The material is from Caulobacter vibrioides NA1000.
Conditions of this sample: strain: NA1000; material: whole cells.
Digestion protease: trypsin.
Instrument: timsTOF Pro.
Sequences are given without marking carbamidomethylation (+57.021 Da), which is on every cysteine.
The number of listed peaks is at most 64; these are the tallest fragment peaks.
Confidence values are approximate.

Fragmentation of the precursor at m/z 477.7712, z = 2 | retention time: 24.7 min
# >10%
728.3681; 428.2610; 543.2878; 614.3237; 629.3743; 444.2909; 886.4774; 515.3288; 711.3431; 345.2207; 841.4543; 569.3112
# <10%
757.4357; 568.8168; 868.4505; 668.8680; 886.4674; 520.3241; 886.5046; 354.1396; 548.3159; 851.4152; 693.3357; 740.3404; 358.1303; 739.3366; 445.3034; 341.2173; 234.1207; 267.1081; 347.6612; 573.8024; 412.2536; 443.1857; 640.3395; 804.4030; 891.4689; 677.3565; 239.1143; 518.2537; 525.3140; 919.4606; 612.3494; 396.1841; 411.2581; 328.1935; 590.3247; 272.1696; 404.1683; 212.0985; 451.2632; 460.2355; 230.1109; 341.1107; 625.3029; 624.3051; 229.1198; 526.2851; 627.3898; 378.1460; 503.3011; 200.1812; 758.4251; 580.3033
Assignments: 272.17 y2+; 428.26 y4+; 543.29 y5+; 614.32 y6+; 728.37 y7+; 841.45 y8+; 341.22 b3+; 412.25 b4+; 711.34 y7-NH3+
ID: LINADGVPR
Confidence: 0.99
Runners-up: none
Calculated monoisotopic mass: 953.5294 Da
Intensity explained: 45%
Backbone bonds with an ion: 6 of 8
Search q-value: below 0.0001
Protein match: Organic solvent resistance transport system ATP-binding protein (CCNA_03810, A0A0H3CG33)
Position in protein: 109-117